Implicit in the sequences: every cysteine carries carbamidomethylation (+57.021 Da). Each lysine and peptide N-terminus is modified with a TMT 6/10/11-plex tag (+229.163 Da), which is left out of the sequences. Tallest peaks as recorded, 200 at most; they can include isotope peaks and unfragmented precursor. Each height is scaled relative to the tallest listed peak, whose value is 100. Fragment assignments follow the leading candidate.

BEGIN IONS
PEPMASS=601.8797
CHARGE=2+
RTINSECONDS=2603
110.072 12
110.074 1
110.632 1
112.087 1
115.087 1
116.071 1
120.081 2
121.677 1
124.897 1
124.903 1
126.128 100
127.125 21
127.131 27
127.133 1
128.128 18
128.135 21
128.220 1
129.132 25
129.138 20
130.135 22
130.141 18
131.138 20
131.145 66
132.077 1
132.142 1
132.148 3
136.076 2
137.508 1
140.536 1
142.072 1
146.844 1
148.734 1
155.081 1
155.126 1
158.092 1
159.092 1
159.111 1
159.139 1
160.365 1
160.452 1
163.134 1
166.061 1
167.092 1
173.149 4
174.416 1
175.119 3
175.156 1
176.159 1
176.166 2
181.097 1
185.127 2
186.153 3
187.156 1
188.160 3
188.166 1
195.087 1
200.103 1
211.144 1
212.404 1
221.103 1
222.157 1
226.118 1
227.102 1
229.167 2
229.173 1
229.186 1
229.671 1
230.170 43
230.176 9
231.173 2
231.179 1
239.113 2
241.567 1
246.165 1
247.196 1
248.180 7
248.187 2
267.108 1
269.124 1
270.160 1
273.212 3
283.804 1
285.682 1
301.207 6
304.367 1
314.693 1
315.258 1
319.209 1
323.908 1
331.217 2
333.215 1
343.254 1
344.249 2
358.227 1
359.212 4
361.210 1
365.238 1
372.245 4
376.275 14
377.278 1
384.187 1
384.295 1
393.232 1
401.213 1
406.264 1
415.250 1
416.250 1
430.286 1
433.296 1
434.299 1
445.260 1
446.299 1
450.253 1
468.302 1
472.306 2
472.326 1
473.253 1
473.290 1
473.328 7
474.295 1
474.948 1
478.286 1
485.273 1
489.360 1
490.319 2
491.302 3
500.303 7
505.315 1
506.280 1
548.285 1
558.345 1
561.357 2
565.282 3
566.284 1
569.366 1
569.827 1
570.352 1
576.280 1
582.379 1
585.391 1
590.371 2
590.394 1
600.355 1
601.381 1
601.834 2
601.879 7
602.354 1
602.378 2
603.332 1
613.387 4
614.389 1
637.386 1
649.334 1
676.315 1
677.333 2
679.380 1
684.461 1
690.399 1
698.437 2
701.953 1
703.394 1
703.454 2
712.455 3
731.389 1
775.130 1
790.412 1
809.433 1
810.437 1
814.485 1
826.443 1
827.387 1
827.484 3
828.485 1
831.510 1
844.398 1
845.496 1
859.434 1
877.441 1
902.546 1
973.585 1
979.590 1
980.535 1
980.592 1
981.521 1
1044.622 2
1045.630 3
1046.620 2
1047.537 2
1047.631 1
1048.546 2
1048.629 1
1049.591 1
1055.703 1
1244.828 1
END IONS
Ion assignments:
- 376.275: y1+ +K
- 491.302: y2+ +D
- 590.371: y3+ +V
- 703.454: y4+ +L
- 831.510: y5+ +Q
- 902.546: y6+ +A
- 301.207: b1+ +A
- 372.245: b2+ +A
- 500.303: b3+ +Q
- 613.387: b4+ +L
- 712.455: b5+ +V
- 827.484: b6+ +D
- 473.290: y2-H2O+
- 814.485: y5-NH3+
- 273.212: a1+
- 344.249: a2+
- 472.306: a3+
- 585.391: a4+
- 684.461: a5+
- 601.879: precursor++
- 230.170: tag ion
- 126.128: reporter ion
- 127.125: reporter ion
- 127.131: reporter ion
- 127.133: reporter ion
- 128.128: reporter ion
- 128.135: reporter ion
- 129.132: reporter ion
- 129.138: reporter ion
- 130.135: reporter ion
- 130.141: reporter ion
- 131.138: reporter ion
- 131.145: reporter ion
- 132.142: reporter ion M+1
- 132.148: reporter ion M+1
- 231.173: tag ion M+1
- 377.278: y1+ M+1
- 602.378: precursor++ M+1
- 614.389: b4+ M+1
- 828.485: b6+ M+1
Proposed peptides:
#1 AAQLVDK (confident)
Modifications: only the fixed ones; Molecular formula: C48[13C]8H97N11[15N]2O15; Theoretical neutral mass: 1201.7436 Da; Precursor error: +1.0 ppm; Explained intensity: 72%; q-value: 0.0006; Precursor neutral mass: 1201.745 Da

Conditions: The analysed material came from Homo sapiens. Digested with trypsin. For these measurements the instrument was Q Exactive HF and fragmentation was done by HCD.